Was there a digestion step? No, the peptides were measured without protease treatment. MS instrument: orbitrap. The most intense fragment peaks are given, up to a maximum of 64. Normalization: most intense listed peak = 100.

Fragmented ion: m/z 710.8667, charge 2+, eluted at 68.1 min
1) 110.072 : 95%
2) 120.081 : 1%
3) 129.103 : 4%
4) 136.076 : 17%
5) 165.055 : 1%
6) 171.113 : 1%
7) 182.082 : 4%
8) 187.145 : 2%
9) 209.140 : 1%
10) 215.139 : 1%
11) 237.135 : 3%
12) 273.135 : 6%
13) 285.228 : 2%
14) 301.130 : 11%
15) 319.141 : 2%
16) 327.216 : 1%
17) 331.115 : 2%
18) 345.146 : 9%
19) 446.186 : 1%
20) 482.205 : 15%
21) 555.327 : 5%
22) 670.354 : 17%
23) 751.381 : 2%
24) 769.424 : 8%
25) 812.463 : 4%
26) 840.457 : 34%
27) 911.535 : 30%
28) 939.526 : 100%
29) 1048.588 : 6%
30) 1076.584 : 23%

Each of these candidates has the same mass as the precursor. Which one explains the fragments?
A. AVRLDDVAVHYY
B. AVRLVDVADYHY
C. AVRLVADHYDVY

Chosen: A (AVRLDDVAVHYY). The counts of b and y ions that match are 12 for A, 6 for B and 3 for C.

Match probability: 0.99
Annotation:
b9	939.526
immonium H	110.072
b8	840.457
a9	911.535
b10	1076.584
b6	670.354
immonium Y	136.076
y3	482.205
HY internal	301.130
y2	345.146
b7	769.424
HY-CO internal	273.135
a10	1048.588
b5	555.327
y1	182.082
a8	812.463
VH internal	237.135
y6	751.381
b3	327.216
b2	171.113
VH-CO internal	209.140